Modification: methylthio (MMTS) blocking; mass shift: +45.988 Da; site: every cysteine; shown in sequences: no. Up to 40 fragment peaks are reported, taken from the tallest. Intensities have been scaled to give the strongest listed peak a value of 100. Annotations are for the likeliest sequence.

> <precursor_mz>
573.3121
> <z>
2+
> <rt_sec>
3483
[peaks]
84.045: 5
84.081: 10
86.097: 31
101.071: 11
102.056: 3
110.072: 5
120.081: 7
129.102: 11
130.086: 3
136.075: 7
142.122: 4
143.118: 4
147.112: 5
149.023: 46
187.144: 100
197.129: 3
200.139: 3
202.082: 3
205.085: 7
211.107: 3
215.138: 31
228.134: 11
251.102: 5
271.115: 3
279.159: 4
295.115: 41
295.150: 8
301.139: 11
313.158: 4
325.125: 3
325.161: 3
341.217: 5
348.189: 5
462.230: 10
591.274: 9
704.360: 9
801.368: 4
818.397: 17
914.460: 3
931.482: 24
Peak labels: 147.112 [y1]; 348.189 [y3]; 462.230 [y4]; 591.274 [y5]; 704.360 [y6]; 818.397 [y7]; 931.482 [y8]; 215.138 [b2]; 129.102 [y1-H2O]; 130.086 [y1-NH3]; 801.368 [y7-NH3]; 914.460 [y8-NH3]; 197.129 [b2-H2O]; 187.144 [a2]; 200.139 [int(LN-CO)]; 202.082 [int(NS)]; 228.134 [int(LN)]; 341.217 [int(ILN)]; 84.045 [immonium E-H2O]; 84.081 [immonium K-NH3]; 86.097 [immonium L/I]; 102.056 [immonium E]
Potential peptides: {"TILNLENSNK": "99%"}
Error: +0.7 ppm
Intensity explained: 63%
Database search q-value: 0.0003
Neutral mass: 1144.610 Da

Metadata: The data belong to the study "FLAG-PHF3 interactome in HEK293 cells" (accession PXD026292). The sample under study is from Homo sapiens. The digestion used trypsin. MS2 spectra: HCD, acquired on Q Exactive.